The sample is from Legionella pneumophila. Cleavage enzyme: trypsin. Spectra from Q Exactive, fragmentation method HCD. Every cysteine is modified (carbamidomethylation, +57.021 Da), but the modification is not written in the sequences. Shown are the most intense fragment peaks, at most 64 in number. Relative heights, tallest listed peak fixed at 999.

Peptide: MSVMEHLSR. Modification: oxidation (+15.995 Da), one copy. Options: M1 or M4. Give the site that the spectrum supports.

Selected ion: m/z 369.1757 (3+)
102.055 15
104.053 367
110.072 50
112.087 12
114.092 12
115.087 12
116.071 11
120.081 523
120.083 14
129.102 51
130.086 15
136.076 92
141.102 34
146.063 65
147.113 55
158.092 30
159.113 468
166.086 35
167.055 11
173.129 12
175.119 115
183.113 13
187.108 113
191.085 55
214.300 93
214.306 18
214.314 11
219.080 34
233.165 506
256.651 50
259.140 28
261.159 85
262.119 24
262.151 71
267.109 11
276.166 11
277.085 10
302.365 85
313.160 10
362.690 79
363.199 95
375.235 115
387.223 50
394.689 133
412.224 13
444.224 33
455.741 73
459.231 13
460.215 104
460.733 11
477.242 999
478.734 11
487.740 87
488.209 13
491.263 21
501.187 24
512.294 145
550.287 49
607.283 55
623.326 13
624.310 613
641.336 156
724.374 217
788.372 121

Ion evidence (y6++ at 394.689, y8++ at 487.740 and y6 at 788.372) fits M4, not M1. The modification lies on M4, hence MSVM[Oxidation]EHLSR.

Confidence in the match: 0.99
Matched peaks:
y5-NH3	624.310
imm(M)	104.053
y6-CH4SO	724.374
y5	641.336
y4	512.294
y6++	394.689
y6	788.372
y1	175.119
y3	375.235
y8++	487.740
y6-CH4SO++	362.690
y8-CH4SO++	455.741
y2	262.151
a2	191.085
y4++	256.651
imm(H)	110.072
b2	219.080
y7++	444.224
y1-NH3	158.092
imm(E)	102.055
y7-CH4SO++	412.224
y5-H2O	623.326
imm(R-NH3)	112.087
y8-H2O++	478.734